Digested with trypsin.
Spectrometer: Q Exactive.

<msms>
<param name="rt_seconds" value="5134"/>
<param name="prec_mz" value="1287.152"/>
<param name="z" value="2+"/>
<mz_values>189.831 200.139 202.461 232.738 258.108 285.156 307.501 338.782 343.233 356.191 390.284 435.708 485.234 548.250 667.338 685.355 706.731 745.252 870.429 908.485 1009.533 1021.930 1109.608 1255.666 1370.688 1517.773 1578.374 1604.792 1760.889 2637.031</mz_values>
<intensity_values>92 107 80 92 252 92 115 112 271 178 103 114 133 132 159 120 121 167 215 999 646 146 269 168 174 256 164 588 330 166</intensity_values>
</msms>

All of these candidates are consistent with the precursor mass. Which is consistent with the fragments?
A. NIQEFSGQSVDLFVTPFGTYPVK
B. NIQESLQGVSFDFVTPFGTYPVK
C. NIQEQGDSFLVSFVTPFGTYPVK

NIQESLQGVSFDFVTPFGTYPVK, choice B.

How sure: 99%
Explained peaks: 200.14 [a2], 258.11 [int(QE)], 285.16 [int(QGV)], 343.23 [y3], 356.19 [b3], 485.23 [b4], 667.34 [b6-H2O], 685.36 [b6], 870.43 [b8], 908.49 [y8], 1009.53 [y9], 1255.67 [y11], 1370.69 [y12], 1517.77 [y13], 1604.79 [y14], 1760.89 [y16]